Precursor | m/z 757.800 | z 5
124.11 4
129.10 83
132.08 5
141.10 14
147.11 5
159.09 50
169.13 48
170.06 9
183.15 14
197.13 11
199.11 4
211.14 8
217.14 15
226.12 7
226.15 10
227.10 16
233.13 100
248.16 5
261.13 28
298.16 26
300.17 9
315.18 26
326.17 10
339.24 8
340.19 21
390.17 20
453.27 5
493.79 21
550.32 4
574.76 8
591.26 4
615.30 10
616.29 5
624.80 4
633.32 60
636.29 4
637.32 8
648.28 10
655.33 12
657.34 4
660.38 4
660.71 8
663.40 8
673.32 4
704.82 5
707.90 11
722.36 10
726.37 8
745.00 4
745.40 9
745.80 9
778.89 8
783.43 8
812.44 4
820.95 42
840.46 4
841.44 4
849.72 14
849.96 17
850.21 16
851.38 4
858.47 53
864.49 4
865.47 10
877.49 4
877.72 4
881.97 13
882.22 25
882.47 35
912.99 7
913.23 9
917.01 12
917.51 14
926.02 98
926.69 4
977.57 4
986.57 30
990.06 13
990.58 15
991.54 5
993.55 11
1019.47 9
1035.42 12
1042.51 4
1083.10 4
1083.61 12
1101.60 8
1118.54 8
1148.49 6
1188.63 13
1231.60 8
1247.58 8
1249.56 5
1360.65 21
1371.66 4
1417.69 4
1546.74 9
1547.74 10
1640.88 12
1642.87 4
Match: M(ox)IESMSRPSMELVLWKPLPELLSDKPKPSSNTK (confidence 0.99)
Modified residues: oxidation on M1
Molecular formula: C167H278N42O51S3
Share of listed intensity explained: 63%
Bonds covered: 19 of 32
Protein: Coiled-coil domain-containing protein 117 (CCDC117, Q8IWD4)
Location: 197-229
Order not shown by the fragments: M1-I2, S4-R7, P8-S9, M10-E11, V13-L14, P19-E20, P26-K27, P28-N31
Identified fragments:
m/z 233.13: a2
m/z 926.02: y17^2+
m/z 129.10: y1-H2O
m/z 633.32: y6
m/z 858.47: y8
m/z 159.09: W immonium
m/z 820.95: y15^2+
m/z 986.57: y9
m/z 261.13: b2
m/z 315.18: int WK
m/z 340.19: int LPE
m/z 493.79: y9^2+
m/z 390.17: b3
m/z 227.10: int PE
m/z 917.51: y24^3+
m/z 183.15: int PL-CO
m/z 990.06: y18^2+
m/z 1188.63: y11
m/z 1640.88: y15
m/z 655.33: int PELLSD
m/z 917.01: y17-H2O^2+
m/z 707.90: y13^2+
m/z 197.13: b2-CH4SO
m/z 648.28: b11^2+
m/z 615.30: y6-H2O
m/z 326.17: b3-CH4SO
m/z 226.15: int KP
m/z 300.17: int LW
m/z 211.14: int PL
m/z 663.40: int PLPELL
m/z 339.24: int KPL
m/z 660.71: y18^3+ 13C
m/z 1101.60: y10
m/z 1148.49: b10-H2O
m/z 147.11: y1
m/z 453.27: int LPEL
m/z 704.82: b12^2+
m/z 248.16: y2
m/z 851.38: b7
m/z 840.46: y8-H2O
m/z 660.38: y18^3+
m/z 550.32: int PLPEL
m/z 877.49: y16^2+
m/z 812.44: y15-NH3^2+
m/z 1083.10: y19^2+
m/z 745.00: p-CH4SO^5+
m/z 841.44: y8-NH3
m/z 199.11: int PE-CO

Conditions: Species of origin: Homo sapiens. The digest was prepared with trypsin. Fragmentation | HCD.